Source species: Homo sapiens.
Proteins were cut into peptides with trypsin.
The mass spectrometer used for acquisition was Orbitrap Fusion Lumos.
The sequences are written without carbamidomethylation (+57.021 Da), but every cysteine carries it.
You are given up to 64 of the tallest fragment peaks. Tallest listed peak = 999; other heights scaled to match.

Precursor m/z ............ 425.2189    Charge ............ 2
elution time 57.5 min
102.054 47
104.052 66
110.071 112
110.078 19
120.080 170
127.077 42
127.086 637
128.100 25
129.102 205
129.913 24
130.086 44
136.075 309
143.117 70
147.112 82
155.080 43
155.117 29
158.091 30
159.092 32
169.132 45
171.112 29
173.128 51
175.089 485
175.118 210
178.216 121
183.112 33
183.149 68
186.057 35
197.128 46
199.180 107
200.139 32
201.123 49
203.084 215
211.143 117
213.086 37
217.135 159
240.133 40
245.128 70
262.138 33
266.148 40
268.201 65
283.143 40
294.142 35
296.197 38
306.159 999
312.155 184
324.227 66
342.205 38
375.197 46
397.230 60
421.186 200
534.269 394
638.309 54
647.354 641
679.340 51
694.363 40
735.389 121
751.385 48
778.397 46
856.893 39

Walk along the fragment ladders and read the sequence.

The neutral mass is 848.423 Da for the 2+ precursor at m/z 425.2189.

y ions: C-terminus first, starting mass water plus a proton (19.018):
y1 175.118: +156.100 = R
y2 306.159: +131.041 = M
y3 421.186: +115.027 = D
y4 534.269: +113.083 = L/I
y5 647.354: +113.085 = L/I
y6 778.397: +131.043 = M
Step from the final y ion to the whole peptide (MH+): 71.03 = A

For the matched peptide, AMIIDMR, the calculated mass is 848.425 Da. These steps cannot tell L from I.

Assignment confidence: 99%
Explained peaks:
immonium M 104.052
y1-NH3 158.091
a2 175.089
y1 175.118
b2 203.084
y2 306.159
internal IID 342.205
y3 421.186
y4 534.269
y5 647.354
y6 778.397